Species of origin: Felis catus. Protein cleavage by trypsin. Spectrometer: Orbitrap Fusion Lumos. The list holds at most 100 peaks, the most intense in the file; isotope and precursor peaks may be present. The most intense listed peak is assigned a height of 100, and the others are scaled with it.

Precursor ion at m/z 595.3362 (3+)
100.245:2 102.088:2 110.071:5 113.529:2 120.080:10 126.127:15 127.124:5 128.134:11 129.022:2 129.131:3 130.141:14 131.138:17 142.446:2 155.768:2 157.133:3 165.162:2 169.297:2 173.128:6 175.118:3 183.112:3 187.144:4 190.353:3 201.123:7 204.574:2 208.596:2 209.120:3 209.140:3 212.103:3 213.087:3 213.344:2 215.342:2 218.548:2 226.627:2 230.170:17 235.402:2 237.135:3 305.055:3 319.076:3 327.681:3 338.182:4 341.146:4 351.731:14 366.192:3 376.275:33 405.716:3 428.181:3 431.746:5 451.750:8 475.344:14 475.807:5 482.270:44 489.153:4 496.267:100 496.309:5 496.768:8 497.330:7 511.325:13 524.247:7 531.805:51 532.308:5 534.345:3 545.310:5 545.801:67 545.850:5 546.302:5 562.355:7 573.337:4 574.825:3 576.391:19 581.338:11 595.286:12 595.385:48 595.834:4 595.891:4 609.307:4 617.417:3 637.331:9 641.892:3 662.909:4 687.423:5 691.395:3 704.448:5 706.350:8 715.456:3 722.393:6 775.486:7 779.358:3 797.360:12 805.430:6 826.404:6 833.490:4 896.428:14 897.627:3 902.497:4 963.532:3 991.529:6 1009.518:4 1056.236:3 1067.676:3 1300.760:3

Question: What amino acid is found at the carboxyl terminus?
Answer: K (lysine).

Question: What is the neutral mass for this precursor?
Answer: First m/z − 1.00728, then × 3: 1782.987 Da.

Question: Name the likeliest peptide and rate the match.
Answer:
1. SLHDALC(cam)VLAQTVK(tmt) (prob. 99%)

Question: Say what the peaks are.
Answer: y1 at 376.28; y2 at 475.34; y3 at 576.39; y4 at 704.45; y5 at 775.49; b2 at 201.12; b3 at 338.18; b5 at 524.25; b6 at 637.33; b7 at 797.36; b8 at 896.43; b9 at 1009.52; y4-NH3 at 687.42; b2-H2O at 183.11; a2 at 173.13; Imm-H at 110.07; tag ion at 230.17; reporter at 126.13; reporter at 127.12; reporter at 128.13; reporter at 129.13; reporter at 130.14; reporter at 131.14